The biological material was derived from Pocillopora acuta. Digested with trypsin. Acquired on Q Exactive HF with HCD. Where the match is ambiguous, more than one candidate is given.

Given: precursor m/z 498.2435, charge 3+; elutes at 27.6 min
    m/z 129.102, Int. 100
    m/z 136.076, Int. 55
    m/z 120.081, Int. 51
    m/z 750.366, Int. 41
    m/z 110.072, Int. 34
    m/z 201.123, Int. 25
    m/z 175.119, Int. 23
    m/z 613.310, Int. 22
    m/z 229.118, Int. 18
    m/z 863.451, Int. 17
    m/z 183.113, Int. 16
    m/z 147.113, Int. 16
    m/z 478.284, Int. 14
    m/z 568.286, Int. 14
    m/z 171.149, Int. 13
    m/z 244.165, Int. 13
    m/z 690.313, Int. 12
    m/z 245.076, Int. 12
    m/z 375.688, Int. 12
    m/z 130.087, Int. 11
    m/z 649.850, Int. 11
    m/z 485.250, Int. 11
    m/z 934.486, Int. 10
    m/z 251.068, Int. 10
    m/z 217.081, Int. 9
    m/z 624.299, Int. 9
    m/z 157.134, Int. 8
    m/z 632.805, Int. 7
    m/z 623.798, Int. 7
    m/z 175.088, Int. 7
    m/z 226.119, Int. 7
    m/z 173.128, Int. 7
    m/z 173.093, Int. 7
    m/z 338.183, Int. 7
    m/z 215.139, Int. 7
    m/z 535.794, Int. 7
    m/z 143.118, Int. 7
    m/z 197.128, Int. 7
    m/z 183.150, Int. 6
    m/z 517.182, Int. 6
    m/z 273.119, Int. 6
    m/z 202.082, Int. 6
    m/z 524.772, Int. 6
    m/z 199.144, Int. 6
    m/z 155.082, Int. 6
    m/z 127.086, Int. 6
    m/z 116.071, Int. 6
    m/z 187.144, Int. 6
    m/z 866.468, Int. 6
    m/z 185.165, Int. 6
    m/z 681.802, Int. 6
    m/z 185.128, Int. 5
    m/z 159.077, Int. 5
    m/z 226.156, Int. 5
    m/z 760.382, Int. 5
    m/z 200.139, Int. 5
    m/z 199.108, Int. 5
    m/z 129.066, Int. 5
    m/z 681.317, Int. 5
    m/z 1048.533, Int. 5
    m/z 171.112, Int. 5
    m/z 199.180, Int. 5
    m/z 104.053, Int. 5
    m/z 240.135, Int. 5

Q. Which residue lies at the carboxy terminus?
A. Residue: arginine (R).

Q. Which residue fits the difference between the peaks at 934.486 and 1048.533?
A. With a residue mass of 114.043, asparagine (N) matches the gap of 114.047.

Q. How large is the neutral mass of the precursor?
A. By the relation M = (m/z − 1.00728) × 3, M is 1491.709 Da.

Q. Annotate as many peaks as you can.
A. 175.119 y1 +R, 338.183 y2 +Y, 485.250 y3 +F, 613.310 y4 +Q, 750.366 y5 +H, 375.688 y5++, 863.451 y6 +L, 934.486 y7 +A, 1048.533 y8 +N, 524.772 y8++, 568.286 y9++ +S, 632.805 y10++ +E, 690.313 y11++ +D, 229.118 b2 +LD, 623.798 y10-H2O++, 624.299 y10-NH3++, 681.317 y11-H2O++, 681.802 y11-NH3++, 201.123 a2, 157.134 AL-CO internal, 185.128 AL internal, 202.082 SN internal, 217.081 ES internal, 245.076 DE internal, 273.119 SNA internal, 110.072 imm H, 120.081 imm F, 136.076 imm Y

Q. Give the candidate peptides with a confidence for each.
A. LDESNALHQFYR 99%

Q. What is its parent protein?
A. SH3 domain-containing protein (pdam_00010730, A0A3M6UK04, Pocillopora damicornis), residues 1692 to 1703; it is shared, with other genes numbering 1.

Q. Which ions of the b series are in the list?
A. b2.